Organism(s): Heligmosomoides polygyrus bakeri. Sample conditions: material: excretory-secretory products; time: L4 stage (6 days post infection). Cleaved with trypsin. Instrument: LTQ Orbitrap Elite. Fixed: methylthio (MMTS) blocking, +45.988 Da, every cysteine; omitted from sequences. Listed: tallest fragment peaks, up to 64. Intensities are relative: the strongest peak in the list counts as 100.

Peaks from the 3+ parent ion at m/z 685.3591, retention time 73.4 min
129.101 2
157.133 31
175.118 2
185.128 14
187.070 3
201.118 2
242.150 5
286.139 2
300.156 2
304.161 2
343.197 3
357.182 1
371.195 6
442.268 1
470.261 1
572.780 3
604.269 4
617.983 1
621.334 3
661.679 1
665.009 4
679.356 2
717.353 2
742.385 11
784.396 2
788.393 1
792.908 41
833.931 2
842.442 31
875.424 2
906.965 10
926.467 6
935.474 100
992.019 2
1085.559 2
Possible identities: {"ALGEVTNQRPISALGNEER": "99%"}
Modified residues: none
Elemental formula: C85H144N28O31
Theoretical neutral mass: 2053.0552 Da
Precursor error: +0.1 ppm
Intensity explained: 96%
Bond coverage: 14 of 18
Protein: procollagen-proline 4-dioxygenase (HPBE_LOCUS11723, A0A183FU85)
Protein's organism: Heligmosomoides polygyrus
Observed mass: 2053.055 Da
Stretches of unproven order: N7-Q8, P10-I11, G15-E17
Ions assigned:
175.118: y1
304.161: y2
604.269: y5
717.353: y6
788.393: y7
875.424: y8
1085.559: y10
621.334: y11 2+
742.385: y13 2+
792.908: y14 2+
842.442: y15 2+
906.965: y16 2+
935.474: y17 2+
992.019: y18 2+
661.679: y18 3+
185.128: b2
242.150: b3
371.195: b4
470.261: b5
784.396: y14-NH3 2+
833.931: y15-NH3 2+
926.467: y17-H2O 2+
157.133: a2
343.197: a4
442.268: a5
679.356: prec-H2O 3+
187.070: internal GE
286.139: internal GEV
300.156: internal LGE